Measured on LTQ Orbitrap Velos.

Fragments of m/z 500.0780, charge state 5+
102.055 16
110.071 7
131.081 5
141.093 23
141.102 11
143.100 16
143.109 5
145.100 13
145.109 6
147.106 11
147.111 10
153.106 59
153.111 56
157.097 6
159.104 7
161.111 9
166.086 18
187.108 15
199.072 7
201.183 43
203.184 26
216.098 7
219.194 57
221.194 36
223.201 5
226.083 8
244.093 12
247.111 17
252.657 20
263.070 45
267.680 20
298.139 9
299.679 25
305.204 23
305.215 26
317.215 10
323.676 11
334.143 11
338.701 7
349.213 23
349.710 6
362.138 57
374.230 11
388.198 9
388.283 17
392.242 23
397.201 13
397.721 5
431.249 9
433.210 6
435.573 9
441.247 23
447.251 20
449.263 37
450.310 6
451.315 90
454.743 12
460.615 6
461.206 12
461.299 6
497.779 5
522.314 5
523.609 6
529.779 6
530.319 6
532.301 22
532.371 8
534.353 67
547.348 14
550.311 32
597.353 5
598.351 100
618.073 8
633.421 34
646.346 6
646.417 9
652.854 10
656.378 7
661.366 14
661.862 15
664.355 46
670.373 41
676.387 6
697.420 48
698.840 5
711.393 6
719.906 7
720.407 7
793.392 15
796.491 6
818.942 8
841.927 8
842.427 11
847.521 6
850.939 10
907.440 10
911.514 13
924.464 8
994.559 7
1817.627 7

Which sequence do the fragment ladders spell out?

Precursor m/z 500.0780 at 5+ works out to 2495.354 Da neutral mass.

y series (read from the C-terminus; start 19.018, water plus a proton):
y1 451.315: +432.297 = K(+304.21)
y2 598.351: +147.036 = M(+15.99)
y3 697.420: +99.069 = V
y4 796.491: +99.071 = V
y5 911.514: +115.023 = D
Spacing between the final y ion and MH+: 1584.85 = an unassigned stretch

b ions in order from the N-terminus, measured from a proton (1.007):
b1 392.242: +391.235 = S with the terminal +304.21
b2 449.263: +57.021 = G
b3 550.311: +101.048 = T
b4 664.355: +114.044 = N
b5 793.392: +129.037 = E
b6 907.440: +114.048 = N

Joining the ladders at b 907.440 and y 911.514: 678.41 = an unassigned stretch

The steps fix (+304.21)-SGTNEN[678.41]DVVM(+15.99)K(+304.21), where a mass stands for residues that they leave open.

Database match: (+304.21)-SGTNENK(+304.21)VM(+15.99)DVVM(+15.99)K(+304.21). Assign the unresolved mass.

The gap of 678.41 is K(+304.21)VM(+15.99), calculated 678.404.
Whole peptide: calculated 2495.349 Da, measured 2495.354.

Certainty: 99%
Assignments:
- 451.315: y1 +K(+304.21)
- 598.351: y2 +M(+15.99)
- 299.679: y2^2
- 697.420: y3 +V
- 349.213: y3^2
- 796.491: y4 +V
- 911.514: y5 +D
- 529.779: y6^2 +M(+15.99)
- 392.242: b1 +(+304.21)-S
- 449.263: b2 +G
- 550.311: b3 +T
- 664.355: b4 +N
- 793.392: b5 +E
- 907.440: b6 +N
- 670.373: b7^2 +K(+304.21)
- 719.906: b8^2 +V
- 850.939: b10^2 +M(+15.99)D
- 534.353: y2-64
- 267.680: y2-64^2
- 633.421: y3-64
- 317.215: y3-64^2
- 847.521: y5-64
- 447.251: y5-18^2
- 994.559: y6-64
- 497.779: y6-64^2
- 431.249: b2-18
- 532.301: b3-18
- 646.346: b4-18
- 661.366: b7-18^2
- 661.862: b7-17^2
- 711.393: b8-17^2
- 841.927: b10-18^2
- 842.427: b10-17^2
- 522.314: a3
- 362.138: int VM(+15.99)D
- 461.206: int VM(+15.99)DV
- 646.417: int NK(+304.21)V
- 676.387: int ENK(+304.21)
- 102.055: immonium E
- 305.215: whole tag
- 349.710: y3^2 13C
- 720.407: b8^2 13C